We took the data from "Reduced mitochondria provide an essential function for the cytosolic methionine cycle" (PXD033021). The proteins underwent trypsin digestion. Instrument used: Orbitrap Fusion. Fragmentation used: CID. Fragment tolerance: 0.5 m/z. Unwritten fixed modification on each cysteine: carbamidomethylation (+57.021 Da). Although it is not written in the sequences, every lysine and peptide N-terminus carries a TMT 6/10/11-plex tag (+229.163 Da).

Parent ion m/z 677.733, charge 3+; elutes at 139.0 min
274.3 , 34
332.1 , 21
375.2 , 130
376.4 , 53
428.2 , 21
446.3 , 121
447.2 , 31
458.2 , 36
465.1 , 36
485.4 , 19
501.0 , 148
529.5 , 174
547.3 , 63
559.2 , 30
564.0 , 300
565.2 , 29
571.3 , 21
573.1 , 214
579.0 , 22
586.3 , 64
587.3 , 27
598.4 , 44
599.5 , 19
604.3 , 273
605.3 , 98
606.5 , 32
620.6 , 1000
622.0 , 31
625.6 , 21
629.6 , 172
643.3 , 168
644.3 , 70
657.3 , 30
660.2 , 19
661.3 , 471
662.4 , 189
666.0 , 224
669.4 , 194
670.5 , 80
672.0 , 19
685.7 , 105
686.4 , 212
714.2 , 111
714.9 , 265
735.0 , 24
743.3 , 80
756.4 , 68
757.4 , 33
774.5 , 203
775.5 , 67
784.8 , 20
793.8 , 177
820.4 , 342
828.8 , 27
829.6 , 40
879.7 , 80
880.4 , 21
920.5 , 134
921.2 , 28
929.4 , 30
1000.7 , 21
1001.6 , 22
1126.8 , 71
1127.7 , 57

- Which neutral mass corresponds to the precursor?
  Mass (neutral) 2030.177 Da, computed as (m/z − 1.00728) × 3.

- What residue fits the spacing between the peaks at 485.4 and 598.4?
  The gap is 113.0, which matches leucine or isoleucine (L/I), residue mass 113.1.

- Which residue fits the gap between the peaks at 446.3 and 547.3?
  With a residue mass of 101.0, threonine (T) matches the gap of 101.0.

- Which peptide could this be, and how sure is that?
  ALALAPYAGSLLGGTATVR
Estimated probability: 0.99

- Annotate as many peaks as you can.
  375.2 [y3], 428.2 [y4-H2O], 446.3 [y4], 447.2 [y4+i], 485.4 [b3], 501.0 [b8(2+)], 529.5 [b9(2+)], 547.3 [y5], 564.0 [b10-H2O(2+)], 573.1 [b10(2+)], 586.3 [y6-H2O], 598.4 [b4], 599.5 [b4+i], 604.3 [y6], 605.3 [y6+i], 620.6 [b11-H2O(2+)], 629.6 [b11(2+)], 643.3 [y7-H2O], 661.3 [y7], 662.4 [y7+i], 669.4 [b5], 670.5 [b5+i], 686.4 [b12(2+)], 714.9 [b13(2+)], 756.4 [y8-H2O], 774.5 [y8], 775.5 [y8+i], 793.8 [b15(2+)], 820.4 [b16-H2O(2+)], 879.7 [b17(2+)], 920.5 [b18-H2O(2+) or b18-NH3(2+)], 1000.7 [b8]